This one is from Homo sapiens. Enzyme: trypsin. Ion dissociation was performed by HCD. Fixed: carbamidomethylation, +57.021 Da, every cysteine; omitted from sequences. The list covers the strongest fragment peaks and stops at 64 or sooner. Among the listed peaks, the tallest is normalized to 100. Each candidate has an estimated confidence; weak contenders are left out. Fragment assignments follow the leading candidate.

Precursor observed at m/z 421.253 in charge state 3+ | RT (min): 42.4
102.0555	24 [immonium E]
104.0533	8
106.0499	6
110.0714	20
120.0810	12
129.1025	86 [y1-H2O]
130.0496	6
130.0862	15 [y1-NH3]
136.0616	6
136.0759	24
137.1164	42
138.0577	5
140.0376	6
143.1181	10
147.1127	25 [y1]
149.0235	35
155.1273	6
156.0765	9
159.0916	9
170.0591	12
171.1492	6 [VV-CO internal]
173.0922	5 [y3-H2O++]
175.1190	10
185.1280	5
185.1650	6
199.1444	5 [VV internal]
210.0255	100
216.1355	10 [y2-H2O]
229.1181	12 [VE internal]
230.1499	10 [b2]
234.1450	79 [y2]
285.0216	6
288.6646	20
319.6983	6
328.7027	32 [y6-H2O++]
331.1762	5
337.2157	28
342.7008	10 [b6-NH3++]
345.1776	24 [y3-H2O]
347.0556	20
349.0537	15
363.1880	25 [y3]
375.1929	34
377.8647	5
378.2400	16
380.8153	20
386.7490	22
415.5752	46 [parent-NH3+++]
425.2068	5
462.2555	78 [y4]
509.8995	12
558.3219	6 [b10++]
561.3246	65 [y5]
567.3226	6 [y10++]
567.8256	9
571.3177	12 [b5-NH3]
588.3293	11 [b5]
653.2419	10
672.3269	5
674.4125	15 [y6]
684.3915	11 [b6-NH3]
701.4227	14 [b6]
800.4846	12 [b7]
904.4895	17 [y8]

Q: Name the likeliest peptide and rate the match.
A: KTKTEIVVESK
Reliability: 0.99

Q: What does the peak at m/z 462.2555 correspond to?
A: mz=462.2555; ion=y4; description=the last 4 residues (VESK), charge 1+

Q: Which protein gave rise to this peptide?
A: Synemin (SYNM, O15061), residues 681 to 691.

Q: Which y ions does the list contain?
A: y1, y2, y3, y4, y5, y6, y8 and y10.

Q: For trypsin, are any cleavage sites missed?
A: 2, located after K1 and K3.